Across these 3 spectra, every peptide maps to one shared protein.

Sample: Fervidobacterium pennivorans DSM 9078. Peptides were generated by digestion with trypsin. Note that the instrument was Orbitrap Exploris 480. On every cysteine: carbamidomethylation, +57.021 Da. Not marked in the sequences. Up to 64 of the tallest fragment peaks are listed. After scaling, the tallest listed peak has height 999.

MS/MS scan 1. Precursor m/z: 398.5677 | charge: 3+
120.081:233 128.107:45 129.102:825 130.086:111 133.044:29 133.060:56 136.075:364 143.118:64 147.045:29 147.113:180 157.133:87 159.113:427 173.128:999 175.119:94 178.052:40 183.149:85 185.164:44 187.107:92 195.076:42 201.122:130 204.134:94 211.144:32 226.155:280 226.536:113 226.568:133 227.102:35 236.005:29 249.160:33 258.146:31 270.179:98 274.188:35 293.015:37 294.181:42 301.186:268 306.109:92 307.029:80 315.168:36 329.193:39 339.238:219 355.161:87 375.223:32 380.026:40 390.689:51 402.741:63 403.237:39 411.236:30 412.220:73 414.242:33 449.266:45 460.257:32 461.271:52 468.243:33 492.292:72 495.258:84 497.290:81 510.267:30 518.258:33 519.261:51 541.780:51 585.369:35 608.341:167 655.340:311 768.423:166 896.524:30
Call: SLPKLPEQPGK, firm, 99%
What each peak is: 129.102 y1-H2O+; 130.086 y1-NH3+; 147.113 y1+; 173.128 a2+; 187.107 y2-NH3+; 201.122 b2+; 204.134 y2+; 270.179 b5++; 301.186 y3+; 339.238 internal LPK; 355.161 internal PEQ; 411.236 y4-H2O+; 412.220 y4-NH3+; 468.243 internal LPEQ; 497.290 y9++; 655.340 y6+; 768.423 y7+; 896.524 y8+

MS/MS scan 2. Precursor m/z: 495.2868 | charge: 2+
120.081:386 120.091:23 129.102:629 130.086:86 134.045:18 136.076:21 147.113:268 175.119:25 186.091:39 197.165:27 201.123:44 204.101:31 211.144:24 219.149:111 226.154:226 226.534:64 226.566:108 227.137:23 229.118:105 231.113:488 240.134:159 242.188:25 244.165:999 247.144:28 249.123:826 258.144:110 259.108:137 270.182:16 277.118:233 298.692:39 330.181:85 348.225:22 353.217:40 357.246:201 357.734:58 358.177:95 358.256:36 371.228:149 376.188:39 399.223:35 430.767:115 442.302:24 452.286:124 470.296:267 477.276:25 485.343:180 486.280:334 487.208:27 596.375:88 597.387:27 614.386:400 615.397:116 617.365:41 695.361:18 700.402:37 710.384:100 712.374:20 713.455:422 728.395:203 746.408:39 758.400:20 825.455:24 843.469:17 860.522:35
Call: EFVEKLPK, firm, 99%
What each peak is: 120.081 immonium F; 129.102 y1-H2O+; 130.086 y1-NH3+; 147.113 y1+; 201.123 internal VE-CO; 211.144 internal LP; 219.149 internal FV-CO; 226.154 y2-H2O+; 227.137 y2-NH3+; 229.118 internal VE; 240.134 internal EK-H2O; 242.188 internal KL; 244.165 y2+; 247.144 internal FV; 249.123 a2+; 258.144 internal EK; 259.108 b2-H2O+; 277.118 b2+; 298.692 y5-H2O++; 348.225 y6-H2O++; 353.217 internal EKL-H2O; 357.246 y3+; 358.177 b3-H2O+; 371.228 internal EKL; 376.188 b3+; 430.767 y7++; 470.296 internal VEKL; 485.343 y4+; 486.280 parent-H2O++; 596.375 y5-H2O+; 614.386 y5+; 713.455 y6+; 728.395 b6-H2O+; 746.408 b6+; 825.455 b7-H2O+; 860.522 y7+

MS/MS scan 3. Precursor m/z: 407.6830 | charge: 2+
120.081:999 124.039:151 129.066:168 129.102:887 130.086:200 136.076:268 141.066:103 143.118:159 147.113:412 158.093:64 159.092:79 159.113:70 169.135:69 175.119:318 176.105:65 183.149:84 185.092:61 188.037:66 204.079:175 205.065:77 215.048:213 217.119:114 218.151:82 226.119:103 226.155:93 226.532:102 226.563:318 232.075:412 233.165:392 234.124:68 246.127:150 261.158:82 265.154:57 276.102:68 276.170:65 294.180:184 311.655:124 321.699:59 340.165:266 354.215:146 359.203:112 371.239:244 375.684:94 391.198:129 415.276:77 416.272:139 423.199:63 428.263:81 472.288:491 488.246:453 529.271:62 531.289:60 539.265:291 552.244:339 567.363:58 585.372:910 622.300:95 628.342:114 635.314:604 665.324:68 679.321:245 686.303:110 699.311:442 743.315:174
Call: AGM(+15.99)MNFK, firm, 98%
What each peak is: 120.081 immonium F; 129.066 b2+; 129.102 y1-H2O+; 130.086 y1-NH3+; 147.113 y1+; 276.102 b3+; 276.170 y2-H2O+; 294.180 y2+; 375.684 parent-CH4SO++; 391.198 y3-NH3+; 539.265 y4+; 622.300 y5-CH4SO+; 679.321 y6-CH4SO+; 686.303 y5+; 743.315 y6+

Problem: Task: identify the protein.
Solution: Hydroxylamine reductase (hcp, H9UDV4).

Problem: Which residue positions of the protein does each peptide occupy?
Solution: AGMMNFK (91-97), SLPKLPEQPGK (241-251), EFVEKLPK (300-307).

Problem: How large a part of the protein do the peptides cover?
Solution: Covered residues: 26/433 (6%).